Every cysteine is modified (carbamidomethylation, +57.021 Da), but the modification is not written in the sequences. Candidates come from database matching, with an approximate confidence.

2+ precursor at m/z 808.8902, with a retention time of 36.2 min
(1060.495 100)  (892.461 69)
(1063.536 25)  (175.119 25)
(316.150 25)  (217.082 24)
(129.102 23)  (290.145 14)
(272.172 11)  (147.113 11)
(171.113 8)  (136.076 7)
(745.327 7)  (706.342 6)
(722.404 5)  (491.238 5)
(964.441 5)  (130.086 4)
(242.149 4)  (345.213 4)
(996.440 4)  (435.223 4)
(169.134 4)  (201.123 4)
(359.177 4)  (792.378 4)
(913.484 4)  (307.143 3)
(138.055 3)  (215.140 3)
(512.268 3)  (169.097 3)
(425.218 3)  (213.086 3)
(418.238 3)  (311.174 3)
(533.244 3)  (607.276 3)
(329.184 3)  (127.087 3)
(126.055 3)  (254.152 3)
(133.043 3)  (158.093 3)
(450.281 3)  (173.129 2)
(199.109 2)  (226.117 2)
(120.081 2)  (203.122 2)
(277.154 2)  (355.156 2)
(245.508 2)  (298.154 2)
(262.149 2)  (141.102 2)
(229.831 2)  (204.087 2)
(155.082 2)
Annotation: {"y1 +R": 175.12, "y2 +D": 290.15, "y5 +TTD": 607.28, "y6 +V": 706.34, "y10": 1060.50, "b2 +SE": 217.08, "b3 +V": 316.15, "y1-NH3": 158.09, "PG-CO internal": 127.09, "PG internal": 155.08, "VT-CO internal": 173.13, "VT internal": 201.12, "LQ internal": 242.15}
Candidate sequences: {"SEVLQPGAEVTTDDR": 0.99}
Mods: none | Chemical formula: C66H109N19O28 | Error: -1.9 ppm | Explained intensity: 44% | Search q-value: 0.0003 | Order not shown by the fragments: S1-E2, L4-Q5, P6-E9, T11-D13

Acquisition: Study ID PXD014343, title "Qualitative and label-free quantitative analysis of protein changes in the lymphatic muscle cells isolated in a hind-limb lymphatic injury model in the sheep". The specimen is from Ovis aries. Sample details: material: primary lymphatic muscle cells (cultured); medium: DMEM high glucose with 10% fetal bovine serum; pooling: cells pooled from three sheep by leg of origin. Cleaved with trypsin. Instrument used: Q Exactive.